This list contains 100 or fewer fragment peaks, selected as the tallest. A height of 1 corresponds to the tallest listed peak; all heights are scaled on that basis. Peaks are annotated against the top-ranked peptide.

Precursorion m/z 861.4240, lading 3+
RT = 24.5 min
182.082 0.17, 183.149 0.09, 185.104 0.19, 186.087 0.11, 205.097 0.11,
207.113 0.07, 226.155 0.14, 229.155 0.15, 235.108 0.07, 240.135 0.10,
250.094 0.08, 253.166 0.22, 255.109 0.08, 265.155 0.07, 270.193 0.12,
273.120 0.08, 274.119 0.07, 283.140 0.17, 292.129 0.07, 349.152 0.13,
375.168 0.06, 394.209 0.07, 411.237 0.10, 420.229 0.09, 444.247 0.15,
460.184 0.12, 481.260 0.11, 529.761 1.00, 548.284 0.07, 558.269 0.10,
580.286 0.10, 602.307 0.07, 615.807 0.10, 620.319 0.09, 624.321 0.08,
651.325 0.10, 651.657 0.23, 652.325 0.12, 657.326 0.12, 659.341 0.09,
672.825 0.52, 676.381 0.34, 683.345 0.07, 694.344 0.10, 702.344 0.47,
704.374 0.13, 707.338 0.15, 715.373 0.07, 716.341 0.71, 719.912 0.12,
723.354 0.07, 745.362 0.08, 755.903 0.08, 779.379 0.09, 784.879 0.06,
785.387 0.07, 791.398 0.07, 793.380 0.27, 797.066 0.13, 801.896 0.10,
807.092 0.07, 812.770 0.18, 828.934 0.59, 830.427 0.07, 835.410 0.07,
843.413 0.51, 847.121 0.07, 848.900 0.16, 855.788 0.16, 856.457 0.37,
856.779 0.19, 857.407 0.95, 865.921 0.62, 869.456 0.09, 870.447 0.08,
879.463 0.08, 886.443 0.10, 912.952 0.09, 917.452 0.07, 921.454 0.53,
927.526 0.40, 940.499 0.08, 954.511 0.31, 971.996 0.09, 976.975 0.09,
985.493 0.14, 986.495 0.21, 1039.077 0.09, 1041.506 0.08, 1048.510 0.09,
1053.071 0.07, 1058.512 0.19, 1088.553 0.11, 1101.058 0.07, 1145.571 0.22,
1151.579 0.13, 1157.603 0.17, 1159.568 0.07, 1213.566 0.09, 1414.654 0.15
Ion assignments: y2 at 265.155 | y8 at 869.456 | y11 at 1151.579 | b1 at 185.104 | b9 at 1058.512 | b9++ at 529.761 | b10 at 1159.568 | b10++ at 580.286 | b11++ at 615.807 | b12++ at 672.825 | b13++ at 716.341 | b15++ at 793.380 | b16++ at 857.407 | b17++ at 921.454 | b18++ at 985.493 | y7-H2O at 723.354 | b11-NH3 at 1213.566 | b13-NH3 at 1414.654 | b13-H2O++ at 707.338 | b16-NH3++ at 848.900 | b17-NH3++ at 912.952 | b18-NH3++ at 976.975 | b20-H2O++ at 1048.510 | int(ANS-H2O) at 255.109 | int(ANS) at 273.120 | int(GSF-H2O) at 274.119 | int(PGQ) at 283.140 | int(GSF) at 292.129 | int(GSFG) at 349.152 | int(PGQK) at 411.237
Ranked matches: {"[Formyl]-RFVGARNNDTANSPGQKQGSFGVF": 0.35}

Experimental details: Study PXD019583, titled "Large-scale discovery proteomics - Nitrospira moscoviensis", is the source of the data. In terms of species, the sample is from Nitrospira moscoviensis. The sample: strain: M-1; genome: NZ_CP011801.1; material: cells; medium: NOB mineral salts medium with nitrite; setting: membrane bioreactor, steady state; extract: membrane protein fraction (DDM solubilised). Cleaved with chymotrypsin. Acquisition instrument: Q Exactive.